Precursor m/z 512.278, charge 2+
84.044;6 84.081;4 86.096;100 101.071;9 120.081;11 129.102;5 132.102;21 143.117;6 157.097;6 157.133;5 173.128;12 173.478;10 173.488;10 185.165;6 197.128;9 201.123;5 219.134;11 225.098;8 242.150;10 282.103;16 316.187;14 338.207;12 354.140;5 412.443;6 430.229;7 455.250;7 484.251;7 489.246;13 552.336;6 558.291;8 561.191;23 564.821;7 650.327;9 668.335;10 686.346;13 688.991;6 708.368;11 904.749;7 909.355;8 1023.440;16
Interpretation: [Gln->pyro-Glu]-QIIQQNPSL
Certainty: 99%
Mods: cyclisation to pyroglutamate on the N-terminus; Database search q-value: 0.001; Species: Homo sapiens; Observed mass: 1022.541 Da; Order not fixed by the main ion series: Q1-I3
Peak labels: [(84.044, "a1"), (86.096, "imm. L/I"), (101.071, "imm. Q"), (132.102, "y1"), (197.128, "a2"), (201.123, "y2-H2O"), (219.134, "y2"), (242.150, "internal IQ"), (316.187, "y3"), (338.207, "b3"), (430.229, "y4"), (484.251, "internal IQQN"), (558.291, "y5"), (668.335, "y6-H2O"), (686.346, "y6"), (708.368, "b6")]

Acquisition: Organism: Homo sapiens. Experimental condition: run type: fraction series; strain: SK-N-MC expressing HLA-A*02:01; material: cells; health: Ewing sarcoma; treatment: untreated; extract: HLA class I peptides (bb7.2 immunoprecipitation); fraction: 5. The peptides went into the measurement without being digested by a protease. Data were collected on Orbitrap Fusion.